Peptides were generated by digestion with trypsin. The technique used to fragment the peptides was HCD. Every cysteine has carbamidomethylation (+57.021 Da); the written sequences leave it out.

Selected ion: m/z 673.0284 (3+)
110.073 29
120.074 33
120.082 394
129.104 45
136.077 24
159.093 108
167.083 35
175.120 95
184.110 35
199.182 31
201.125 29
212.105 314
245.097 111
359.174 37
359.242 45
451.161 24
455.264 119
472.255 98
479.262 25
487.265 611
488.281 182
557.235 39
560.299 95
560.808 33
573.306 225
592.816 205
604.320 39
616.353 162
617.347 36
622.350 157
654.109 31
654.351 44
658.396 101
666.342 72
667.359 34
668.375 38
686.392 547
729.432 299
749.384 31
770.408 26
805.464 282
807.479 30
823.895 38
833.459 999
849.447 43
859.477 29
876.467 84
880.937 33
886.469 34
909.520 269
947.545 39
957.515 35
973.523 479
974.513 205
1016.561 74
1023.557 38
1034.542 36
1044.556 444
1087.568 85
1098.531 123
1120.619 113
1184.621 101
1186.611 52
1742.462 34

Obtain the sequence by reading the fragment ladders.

Precursor m/z 673.0284 at 3+ works out to 2016.063 Da neutral mass.

y series | from C-terminus | start H2O + H+ (19.018):
y1 175.120: +156.102 = R
y3 359.242: +184.122 = maybe A + L/I; order not shown
y4 488.281: +129.039 = E
y5 616.353: +128.072 = Q
y6 729.432: +113.079 = L/I
y7 876.467: +147.035 = M(+15.99)
y8 973.523: +97.056 = P
y9 1087.568: +114.045 = N
y10 1184.621: +97.053 = P
Subtract the last y ion from the whole peptide (MH+): 832.45 = an open gap

Beginning at a proton (1.007), read the b ions from the N-terminus:
b(n) 472.255: +471.248 = an open gap
b(n) 573.306: +101.051 = T
b(n) 686.392: +113.086 = L/I
b(n) 833.459: +147.067 = F
b(n) 1044.556: +211.097 = maybe N + P; order not shown

Reading, N- to C-terminus: <gap 471.248>TLFPNPM[+15.9949]LQE<gap 184.122>R (unresolved stretches are given as masses). I and L are not distinguished.

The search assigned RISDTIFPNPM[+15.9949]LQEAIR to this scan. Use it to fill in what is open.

RISD accounts for the 471.248 gap (calc. 471.244).
AI accounts for the 184.122 gap (calc. 184.121).
Peptide mass: 2016.046 Da (calculated).

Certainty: 99%
Interpreted peaks:
833.459,b(7)
487.265,y(8)++
686.392,b(6)
973.523,y(8)
1044.556,b(9)
120.082,imm(F)
212.105,PN internal
729.432,y(6)
805.464,a(7)
909.520,y(8)-CH4SO
573.306,b(5)
592.816,y(10)++
488.281,y(4)
616.353,y(5)
455.264,y(8)-CH4SO++
1120.619,y(10)-CH4SO
245.097,PM[+15.9949] internal
1184.621,y(10)
658.396,a(6)
472.255,b(4)
175.120,y(1)
1087.568,y(9)
876.467,y(7)
1016.561,a(9)
666.342,y(11)++
359.242,y(3)
668.375,b(6)-H2O
359.174,FPN internal
184.110,PN-CO internal
667.359,p-NH3+++
201.125,IS internal